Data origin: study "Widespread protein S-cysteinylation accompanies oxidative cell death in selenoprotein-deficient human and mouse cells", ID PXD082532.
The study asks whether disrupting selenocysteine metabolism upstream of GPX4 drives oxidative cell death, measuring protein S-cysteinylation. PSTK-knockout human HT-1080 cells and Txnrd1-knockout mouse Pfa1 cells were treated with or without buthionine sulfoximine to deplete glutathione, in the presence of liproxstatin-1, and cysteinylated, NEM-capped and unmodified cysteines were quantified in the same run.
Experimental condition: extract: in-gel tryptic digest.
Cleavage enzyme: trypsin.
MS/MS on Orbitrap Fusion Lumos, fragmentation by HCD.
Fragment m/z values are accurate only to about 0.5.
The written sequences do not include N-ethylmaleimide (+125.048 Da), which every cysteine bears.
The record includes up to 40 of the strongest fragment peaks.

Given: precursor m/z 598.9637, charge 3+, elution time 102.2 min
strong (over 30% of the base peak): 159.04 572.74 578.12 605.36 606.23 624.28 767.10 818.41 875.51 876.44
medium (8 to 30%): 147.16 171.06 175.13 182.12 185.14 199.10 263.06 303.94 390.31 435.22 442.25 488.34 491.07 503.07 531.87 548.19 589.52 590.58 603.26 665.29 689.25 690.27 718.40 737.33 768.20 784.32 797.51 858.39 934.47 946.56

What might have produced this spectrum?
DM(ox)CLEKDTLGLFLR
Confidence: 99%

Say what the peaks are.
y_5 at 605.36; y_12^2 at 767.10; b_10^2 at 624.28; y_3 at 435.22; y_8 at 934.47; y_1 at 175.13; y_6 at 718.40; b_2 at 263.06; y_9^2 at 531.87; b_3 at 491.07; y_4 at 548.19

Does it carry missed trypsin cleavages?
Yes; the enzyme missed 1, after K6.

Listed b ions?
b2, b3 and b10.

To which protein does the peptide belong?
U5 small nuclear ribonucleoprotein 200 kDa helicase (SNRNP200, O75643, Homo sapiens), residues 740 to 753; the same sequence is also encoded elsewhere (other genes: 1).